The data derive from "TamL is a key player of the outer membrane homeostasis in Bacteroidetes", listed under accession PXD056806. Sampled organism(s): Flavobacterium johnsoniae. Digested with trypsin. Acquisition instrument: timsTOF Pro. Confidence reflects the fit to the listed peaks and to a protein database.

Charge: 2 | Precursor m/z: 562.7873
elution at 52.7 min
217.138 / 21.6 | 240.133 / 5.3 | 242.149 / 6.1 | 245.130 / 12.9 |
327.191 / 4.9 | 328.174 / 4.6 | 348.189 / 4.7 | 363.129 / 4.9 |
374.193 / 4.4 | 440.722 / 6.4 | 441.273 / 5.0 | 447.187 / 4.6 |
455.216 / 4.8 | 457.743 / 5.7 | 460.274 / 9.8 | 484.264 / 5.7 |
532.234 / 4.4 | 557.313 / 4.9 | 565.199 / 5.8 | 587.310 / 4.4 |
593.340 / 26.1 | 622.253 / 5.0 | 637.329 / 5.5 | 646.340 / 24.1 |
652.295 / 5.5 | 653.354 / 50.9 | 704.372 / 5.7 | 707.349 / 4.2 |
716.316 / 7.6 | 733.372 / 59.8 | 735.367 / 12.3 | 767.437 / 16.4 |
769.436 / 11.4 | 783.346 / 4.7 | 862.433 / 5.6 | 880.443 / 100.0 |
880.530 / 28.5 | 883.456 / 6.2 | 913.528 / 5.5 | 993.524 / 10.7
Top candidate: MIFSGEEALK [very strong]
Chemical formula: C50H81N11O16S; Monoisotopic mass: 1123.5583 Da; Error: +1.5 ppm; Matched intensity: 49%; Bond coverage: 5 of 9; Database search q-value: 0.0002; Measured neutral mass: 1123.560 Da; Order not shown by the fragments: G5-E6, E7-K10
What each peak is:
m/z 217.138: a2
m/z 245.130: b2
m/z 348.189: int IFS
m/z 374.193: b3-H2O
m/z 440.722: y8^2
m/z 460.274: y4
m/z 646.340: y6
m/z 733.372: y7
m/z 862.433: y8-H2O
m/z 880.443: y8
m/z 993.524: y9